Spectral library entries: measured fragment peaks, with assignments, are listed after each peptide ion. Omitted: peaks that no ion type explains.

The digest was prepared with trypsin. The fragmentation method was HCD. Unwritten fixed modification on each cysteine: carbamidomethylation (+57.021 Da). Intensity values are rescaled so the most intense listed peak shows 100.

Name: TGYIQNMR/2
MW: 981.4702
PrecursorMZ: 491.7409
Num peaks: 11
131.08 20 a2
136.08 100 imm(Y)
159.08 15 b2
175.12 16 y1
322.14 12 b3
420.20 7 y3
531.23 7 y4-NH3
548.26 34 y4
661.35 40 y5
824.41 17 y6
881.43 15 y7
Confidence: almost certain, 99%

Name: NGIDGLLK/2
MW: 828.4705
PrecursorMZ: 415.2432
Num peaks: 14
87.06 39 a1
88.04 38 imm(D)
129.10 100 y1-H2O
130.09 38 y1-NH3
144.08 12 a2
147.11 80 y1
155.05 16 b2-NH3
172.07 32 b2
260.20 33 y2
286.14 35 int GID
373.28 15 y3
430.30 34 y4
545.33 64 y5
715.44 17 y7
Confidence: almost certain, 99%

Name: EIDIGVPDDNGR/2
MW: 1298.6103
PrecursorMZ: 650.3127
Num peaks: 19
175.12 17 y1
197.13 26 int VP
201.12 11 int ID-CO
215.14 36 a2
225.12 19 b2-H2O
229.12 11 int ID
230.08 10 int DN
286.14 10 int DIG
340.15 22 b3-H2O
346.18 24 y3
358.16 15 b3
461.21 22 y4
510.25 10 b5-H2O
576.24 9 y5
673.29 100 y6
772.36 12 y7
829.38 61 y8
942.47 11 y9
1057.49 23 y10
Confidence: almost certain, 99%